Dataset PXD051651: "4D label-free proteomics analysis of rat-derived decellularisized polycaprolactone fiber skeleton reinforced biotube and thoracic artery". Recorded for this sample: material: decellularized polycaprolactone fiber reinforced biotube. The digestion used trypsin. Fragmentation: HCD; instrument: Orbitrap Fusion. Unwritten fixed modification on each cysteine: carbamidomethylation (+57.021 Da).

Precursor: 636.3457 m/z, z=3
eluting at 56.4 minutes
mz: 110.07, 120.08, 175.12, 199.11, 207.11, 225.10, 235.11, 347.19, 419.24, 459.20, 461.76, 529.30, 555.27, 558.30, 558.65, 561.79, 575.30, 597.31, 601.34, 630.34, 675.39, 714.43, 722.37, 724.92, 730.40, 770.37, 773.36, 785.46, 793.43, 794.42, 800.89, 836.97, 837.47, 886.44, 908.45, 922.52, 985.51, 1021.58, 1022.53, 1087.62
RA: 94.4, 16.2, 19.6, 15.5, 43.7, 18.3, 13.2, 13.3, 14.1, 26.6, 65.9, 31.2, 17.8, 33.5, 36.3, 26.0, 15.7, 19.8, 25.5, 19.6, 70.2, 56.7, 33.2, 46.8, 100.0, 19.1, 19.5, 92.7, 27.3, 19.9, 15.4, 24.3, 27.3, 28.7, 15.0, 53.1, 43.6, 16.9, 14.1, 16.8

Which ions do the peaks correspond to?
y1 175.12; y5 601.34; y6 714.43; y7 785.46; y8 922.52; y8^2 461.76; y9 1021.58; y13^2 675.39; y14^2 724.92; y15^3 529.30; y16^2 836.97; b2 235.11; b4 459.20; b8 773.36; b9 886.44; b10 985.51; b11^2 561.79; b12^2 597.31; a2 207.11; p-H2O^3 630.34; int SH 225.10; imm H 110.07; imm F 120.08; y16^2 isotope 837.47

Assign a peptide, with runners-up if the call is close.
1. SFSHVGTGIVHAINNVVR (very strong)